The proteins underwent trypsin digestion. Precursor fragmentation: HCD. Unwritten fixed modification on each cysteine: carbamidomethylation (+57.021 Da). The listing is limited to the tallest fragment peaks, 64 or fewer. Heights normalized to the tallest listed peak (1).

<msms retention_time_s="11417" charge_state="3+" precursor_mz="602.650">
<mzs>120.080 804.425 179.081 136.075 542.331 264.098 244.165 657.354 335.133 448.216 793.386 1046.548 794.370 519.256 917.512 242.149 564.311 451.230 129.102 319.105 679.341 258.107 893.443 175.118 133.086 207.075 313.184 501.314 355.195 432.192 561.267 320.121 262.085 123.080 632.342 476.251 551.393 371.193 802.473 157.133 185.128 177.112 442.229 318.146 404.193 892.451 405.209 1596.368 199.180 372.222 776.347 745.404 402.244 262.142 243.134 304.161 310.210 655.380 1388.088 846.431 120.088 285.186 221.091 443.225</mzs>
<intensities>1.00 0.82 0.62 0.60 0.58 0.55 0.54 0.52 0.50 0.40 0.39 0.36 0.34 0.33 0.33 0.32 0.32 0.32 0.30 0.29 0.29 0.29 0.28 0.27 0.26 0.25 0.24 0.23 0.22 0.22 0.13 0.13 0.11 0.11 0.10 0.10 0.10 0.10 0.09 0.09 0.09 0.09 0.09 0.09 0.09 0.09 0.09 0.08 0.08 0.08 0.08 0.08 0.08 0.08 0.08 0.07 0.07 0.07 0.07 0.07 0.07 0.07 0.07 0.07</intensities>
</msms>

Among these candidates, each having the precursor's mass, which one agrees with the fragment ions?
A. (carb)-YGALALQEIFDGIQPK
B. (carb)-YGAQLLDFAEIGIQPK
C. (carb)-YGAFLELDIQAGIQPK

A
The counts of b and y ions that match are 13 for A, 6 for B and 6 for C.

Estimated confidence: 99%
Assigned peaks: 244.17 y2 +PK | 372.22 y3 +Q | 542.33 y5 +GI | 657.35 y6 +D | 804.43 y7 +F | 917.51 y8 +I | 1046.55 y9 +E | 207.08 b1 +(carb)-Y | 264.10 b2 +G | 335.13 b3 +A | 448.22 b4 +L | 519.26 b5 +A | 632.34 b6 +L | 129.10 y1-H2O | 355.20 y3-NH3 | 179.08 a1 | 157.13 internal-AL-CO | 185.13 internal-AL | 242.15 internal-LQ | 243.13 internal-EI | 258.11 internal-QE | 313.18 internal-ALQ | 320.12 internal-FDG | 371.19 internal-LQE | 442.23 internal-ALQE | 120.08 imm. F | 136.08 imm. Y